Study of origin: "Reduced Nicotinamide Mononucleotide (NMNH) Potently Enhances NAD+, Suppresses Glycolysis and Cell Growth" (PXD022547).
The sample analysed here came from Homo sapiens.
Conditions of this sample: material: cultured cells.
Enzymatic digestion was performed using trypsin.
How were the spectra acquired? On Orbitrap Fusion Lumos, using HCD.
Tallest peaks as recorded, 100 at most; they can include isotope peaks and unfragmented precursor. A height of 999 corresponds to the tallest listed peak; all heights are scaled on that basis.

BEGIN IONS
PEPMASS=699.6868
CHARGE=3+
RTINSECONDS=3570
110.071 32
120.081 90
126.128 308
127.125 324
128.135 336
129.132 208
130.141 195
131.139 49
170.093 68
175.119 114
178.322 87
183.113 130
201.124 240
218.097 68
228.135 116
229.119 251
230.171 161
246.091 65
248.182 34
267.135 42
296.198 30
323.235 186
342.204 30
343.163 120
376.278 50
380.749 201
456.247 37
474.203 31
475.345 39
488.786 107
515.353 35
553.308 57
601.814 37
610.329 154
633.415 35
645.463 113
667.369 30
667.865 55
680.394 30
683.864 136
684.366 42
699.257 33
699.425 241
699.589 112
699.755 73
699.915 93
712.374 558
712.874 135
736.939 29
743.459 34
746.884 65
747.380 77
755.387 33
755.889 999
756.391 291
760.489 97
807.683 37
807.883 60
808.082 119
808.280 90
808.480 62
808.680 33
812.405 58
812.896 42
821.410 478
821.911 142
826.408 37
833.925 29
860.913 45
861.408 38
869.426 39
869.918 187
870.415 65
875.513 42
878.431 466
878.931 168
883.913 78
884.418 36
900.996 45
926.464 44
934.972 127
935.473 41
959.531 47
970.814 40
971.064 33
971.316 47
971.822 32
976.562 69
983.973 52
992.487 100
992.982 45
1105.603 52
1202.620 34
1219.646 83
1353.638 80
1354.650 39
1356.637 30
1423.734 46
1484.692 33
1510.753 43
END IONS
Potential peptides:
1. IDINMSGFNETDDLK(tmt)R (confidence 0.99)
Theoretical neutral mass: 2096.0411 Da | Mass error: -1.2 ppm | Intensity explained: 78% | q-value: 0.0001 | Protein's organism: Homo sapiens | Order not fixed by the main ion series: L14-K15
Explained peaks:
120.081  immonium F
126.128  reporter
127.125  reporter
128.135  reporter
129.132  reporter
130.141  reporter
131.139  reporter
175.119  y1+
201.124  a2+
218.097  NM-CO internal
228.135  IN internal
229.119  b2+
230.171  intact tag
246.091  NM internal
323.235  y3++
342.204  b3+
343.163  DIN internal
380.749  y4++
456.247  b4+
474.203  DINM internal
488.786  y6++
515.353  y2-NH3+
553.308  y7++
601.814  y8-NH3++
610.329  y8++
645.463  y3+
683.864  y9++
684.366  y9++ isotope
712.374  y10++
712.874  y10++ isotope
743.459  y4-NH3+
746.884  y11-H2O++
747.380  y11-NH3++
755.889  y11++
756.391  y11++ isotope
760.489  y4+
812.405  y12-H2O++
812.896  y12-NH3++
821.410  y12++
821.911  y12++ isotope
869.426  y13-H2O++
869.918  y13-NH3++
870.415  y13-NH3++ isotope
875.513  y5+
878.431  y13++
878.931  y13++ isotope
926.464  y14-NH3++
934.972  y14++
935.473  y14++ isotope
959.531  y6-NH3+
976.562  y6+
983.973  y15-NH3++
992.487  y15++
992.982  y15++ isotope
1105.603  y7+
1202.620  y8-NH3+
1219.646  y8+
1423.734  y10+